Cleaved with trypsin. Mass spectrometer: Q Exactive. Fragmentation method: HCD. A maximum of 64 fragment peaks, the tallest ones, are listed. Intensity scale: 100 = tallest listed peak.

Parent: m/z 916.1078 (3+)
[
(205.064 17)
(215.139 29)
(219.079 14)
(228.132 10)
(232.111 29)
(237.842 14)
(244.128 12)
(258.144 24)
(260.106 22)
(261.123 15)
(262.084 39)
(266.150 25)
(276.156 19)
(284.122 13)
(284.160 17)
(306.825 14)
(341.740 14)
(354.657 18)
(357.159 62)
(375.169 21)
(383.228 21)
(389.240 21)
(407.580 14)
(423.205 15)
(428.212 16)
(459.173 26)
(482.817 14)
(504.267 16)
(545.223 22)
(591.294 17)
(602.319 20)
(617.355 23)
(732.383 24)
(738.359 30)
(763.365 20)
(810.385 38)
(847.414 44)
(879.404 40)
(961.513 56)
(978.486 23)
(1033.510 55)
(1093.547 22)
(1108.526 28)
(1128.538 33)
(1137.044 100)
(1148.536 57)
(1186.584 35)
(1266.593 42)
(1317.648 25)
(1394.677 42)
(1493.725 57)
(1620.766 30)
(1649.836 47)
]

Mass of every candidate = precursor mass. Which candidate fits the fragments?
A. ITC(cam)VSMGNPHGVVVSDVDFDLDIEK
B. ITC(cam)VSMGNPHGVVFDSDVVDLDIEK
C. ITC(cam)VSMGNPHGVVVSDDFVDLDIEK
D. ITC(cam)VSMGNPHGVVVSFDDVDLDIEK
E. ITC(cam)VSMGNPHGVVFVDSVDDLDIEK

Best fit: E
The counts of b and y ions that match are 14 for A, 13 for B, 14 for C, 13 for D and 16 for E.

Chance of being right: 99%
Matched peaks:
mz,ion
215.139,b2
219.079,SM internal
232.111,C(cam)V-CO internal
244.128,y4-NH3++
258.144,y2-H2O
260.106,C(cam)V internal
262.084,TC(cam) internal
276.156,y2
357.159,b3-H2O
375.169,b3
389.240,y3
459.173,DDLD internal
504.267,y4
617.355,y5
732.383,y6
738.359,y13-H2O++
847.414,y7
1033.510,y9
1128.538,y21-NH3++
1137.044,y21++
1148.536,y10
1186.584,y22++
1266.593,y23++
1394.677,y12
1493.725,y13
1649.836,y15